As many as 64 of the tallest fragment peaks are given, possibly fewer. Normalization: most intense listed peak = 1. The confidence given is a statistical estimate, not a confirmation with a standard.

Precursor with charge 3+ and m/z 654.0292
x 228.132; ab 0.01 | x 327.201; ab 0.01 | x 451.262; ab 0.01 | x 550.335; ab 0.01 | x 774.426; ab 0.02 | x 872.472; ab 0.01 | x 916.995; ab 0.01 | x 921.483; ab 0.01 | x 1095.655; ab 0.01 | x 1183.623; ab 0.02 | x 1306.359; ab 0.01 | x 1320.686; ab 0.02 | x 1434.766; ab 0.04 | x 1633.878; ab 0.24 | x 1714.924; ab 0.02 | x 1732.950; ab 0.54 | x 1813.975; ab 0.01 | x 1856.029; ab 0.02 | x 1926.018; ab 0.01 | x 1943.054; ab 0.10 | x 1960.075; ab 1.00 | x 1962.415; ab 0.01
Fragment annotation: [(921.483, "y8"), (1183.623, "y10"), (1320.686, "y11"), (1633.878, "y14"), (1732.950, "y15"), (228.132, "b2"), (327.201, "b3"), (1813.975, "b16"), (1714.924, "y15-18"), (1960.075, "precursor")]
Leading candidate: NIVSILHVYSSLNHVHK (prob. 90%)
Mods: none
Chemical formula: C89H142N26O24
Monoisotopic mass: 1959.0690 Da
Bond coverage: 6 of 16
Order not fixed by the main ion series: N1-I2, S4-L6, V8-Y9, S10-H16

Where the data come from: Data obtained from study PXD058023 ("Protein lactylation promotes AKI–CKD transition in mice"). Species of origin: Mus musculus. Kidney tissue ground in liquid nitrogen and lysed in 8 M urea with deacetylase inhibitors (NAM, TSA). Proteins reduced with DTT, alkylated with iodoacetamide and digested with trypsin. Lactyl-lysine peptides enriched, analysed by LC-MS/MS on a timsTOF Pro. Experimental condition: material: kidney. Enzyme: trypsin. Mass spectrometer: timsTOF Pro. These are deconvoluted peaks, so an ion of higher charge, the precursor included, can appear at its 1+ m/z.